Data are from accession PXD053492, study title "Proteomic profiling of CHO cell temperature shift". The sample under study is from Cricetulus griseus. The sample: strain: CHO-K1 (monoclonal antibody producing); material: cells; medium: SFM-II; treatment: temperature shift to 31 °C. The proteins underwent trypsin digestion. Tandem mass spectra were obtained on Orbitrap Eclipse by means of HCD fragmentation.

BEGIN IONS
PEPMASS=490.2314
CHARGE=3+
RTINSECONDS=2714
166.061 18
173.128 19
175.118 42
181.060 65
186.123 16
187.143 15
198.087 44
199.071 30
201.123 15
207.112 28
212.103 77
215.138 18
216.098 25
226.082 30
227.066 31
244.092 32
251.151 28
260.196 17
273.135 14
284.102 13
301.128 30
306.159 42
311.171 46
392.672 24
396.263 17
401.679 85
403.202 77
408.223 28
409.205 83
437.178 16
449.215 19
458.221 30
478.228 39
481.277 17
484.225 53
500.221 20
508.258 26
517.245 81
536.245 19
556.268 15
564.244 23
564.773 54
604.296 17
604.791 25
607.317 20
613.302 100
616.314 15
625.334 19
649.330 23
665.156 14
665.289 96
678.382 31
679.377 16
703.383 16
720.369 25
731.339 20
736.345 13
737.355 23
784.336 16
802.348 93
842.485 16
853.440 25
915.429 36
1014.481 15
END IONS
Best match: QDPNVLHTEEMR
Conf.: confident, 99%
PTMs: none
Monoisotopic mass: 1467.6776 Da
Share of listed intensity explained: 56%
Order not fixed by the main ion series: Q1-D2, N4-V5
Peak assignments: 175.118 = y1, 212.103 = int(PN), 216.098 = a2, 226.082 = b2-H2O, 227.066 = b2-NH3, 244.092 = b2, 251.151 = int(LH), 306.159 = y2, 311.171 = int(PNV), 392.672 = y6-H2O^2, 401.679 = y6^2, 409.205 = y10^3, 437.178 = b4-H2O, 449.215 = y7-H2O^2, 458.221 = y7^2, 484.225 = precursor-H2O^3, 536.245 = b5-H2O, 556.268 = y9-NH3^2, 564.244 = y4, 564.773 = y9^2, 604.296 = y10-H2O^2, 604.791 = y10-NH3^2, 613.302 = y10^2, 649.330 = b6-H2O, 665.289 = y5, 784.336 = y6-H2O, 802.348 = y6, 915.429 = y7